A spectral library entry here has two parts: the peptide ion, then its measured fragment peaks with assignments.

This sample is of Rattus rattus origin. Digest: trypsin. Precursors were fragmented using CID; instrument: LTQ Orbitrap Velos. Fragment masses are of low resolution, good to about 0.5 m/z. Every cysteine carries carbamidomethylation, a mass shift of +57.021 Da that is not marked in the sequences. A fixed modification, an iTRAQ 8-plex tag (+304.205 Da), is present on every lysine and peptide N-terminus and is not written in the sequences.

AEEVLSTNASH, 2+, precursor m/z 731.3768
225.1: 17 = y2-H2O
243.1: 22 = y2
376.4: 34 = b1
428.3: 12 = y4
451.4: 31
477.3: 22 = a2
505.3: 32 = b2
529.3: 18 = y5
562.4: 30
579.4: 13
598.3: 14
603.1: 36
610.3: 32
611.0: 12
616.4: 44 = y6
631.2: 14
634.4: 82 = b3
635.5: 12 = b3+i
678.6: 16
698.6: 17
699.8: 23
703.7: 16
704.7: 15
705.6: 15 = a4
733.5: 72 = b4
734.5: 12 = b4+i
755.5: 13
783.5: 15
815.3: 14
828.6: 24 = y8 or b5-H2O
845.9: 14
846.6: 100 = b5
847.6: 31 = b5+i
882.6: 31
883.6: 17
915.7: 25 = b6-H2O
933.5: 28 = b6
957.5: 21 = y9
998.6: 12
1010.6: 26
1011.6: 19
1016.7: 20 = b7-H2O
1028.7: 20
1086.5: 19 = y10
1138.7: 15
1139.7: 24
1148.7: 33 = b8
1149.6: 17 = b8+i
1156.7: 81
1157.6: 90
1158.6: 48
1219.7: 73 = b9
1220.7: 32 = b9+i
1240.7: 16
1241.7: 13
1242.7: 34
1243.6: 25
1244.7: 13
1288.7: 46
1289.8: 28
1306.7: 69 = b10
1307.6: 47 = b10+i
1316.7: 14
1317.8: 12
Assignment confidence: confident, 99%

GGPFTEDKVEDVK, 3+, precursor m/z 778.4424
362.4: 8 = b1
419.3: 7 = b2
420.3: 28
451.4: 30 = y1
452.4: 6 = y1+i
550.4: 25 = y2
551.5: 8 = y2+i
564.5: 18
663.4: 18 = b4 or y6(2+)
664.2: 12
665.5: 5 = y3
677.6: 10
686.8: 10
687.5: 6
711.5: 6
721.2: 12 = y7(2+) or b8(2+)
722.6: 12
725.4: 7
746.6: 7 = b5-H2O
755.2: 11
780.5: 6
794.7: 5 = y4
826.5: 35
827.5: 10
829.7: 18
835.0: 10 = b10(2+)
836.3: 5
876.9: 5
886.2: 18
891.7: 11
892.8: 52 = b11(2+)
893.6: 20
940.5: 6
941.8: 9
942.8: 25
950.8: 7
958.0: 23 = y11(2+)
958.8: 19
962.7: 8
986.6: 5 = y12(2+)
1006.0: 6
1006.8: 15
1007.6: 8
1008.6: 26 = b7
1009.6: 9 = b7+i
1015.4: 100
1016.3: 66
1056.5: 11
1057.3: 16
1058.4: 39
1059.3: 21
1085.5: 12
1086.5: 17
1087.4: 12
1088.4: 9
1094.4: 10
1095.5: 19
1096.4: 20
1097.3: 11
1204.8: 7
1254.6: 7
1479.8: 6
1724.9: 6
1726.0: 7
Assignment confidence: confident, 99%

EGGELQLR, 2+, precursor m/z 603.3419
175.1: 5 = y1
201.2: 7
203.3: 3
219.2: 4
271.3: 4 = y2-NH3
288.3: 3 = y2
304.3: 3
406.4: 3 = a1
416.5: 4 = y3
433.4: 5
434.4: 35 = b1
435.4: 5 = b1+i
451.4: 4
491.4: 5 = b2
504.4: 14
517.8: 3
529.4: 34 = y4
530.4: 6
548.4: 6 = b3
549.8: 6
565.4: 5
566.6: 3
571.3: 35
574.3: 3
575.4: 7
649.4: 5 = a4
658.5: 3 = y5
659.4: 3
677.4: 28 = b4
678.5: 11 = b4+i
715.5: 9 = y6
716.5: 3 = y6+i
751.5: 3
755.5: 4 = y7-NH3
772.5: 88 = y7
773.5: 23 = y7+i
790.5: 11 = b5
791.5: 3 = b5+i
805.5: 3
883.6: 15
884.6: 8
901.6: 100 = b6-NH3
902.6: 42 = b6-NH3+i
918.6: 20 = b6
919.6: 6 = b6+i
985.6: 8
986.6: 4
987.6: 17
988.5: 7
1031.6: 6 = b7
1032.7: 3 = b7+i
1041.6: 3
1043.6: 3
1044.6: 3
1045.6: 3
1057.7: 5
1058.6: 3
1059.7: 12
1060.6: 6
1061.7: 11
1062.6: 6
1063.6: 12
1064.6: 6
1065.6: 5
Assignment confidence: confident, 99%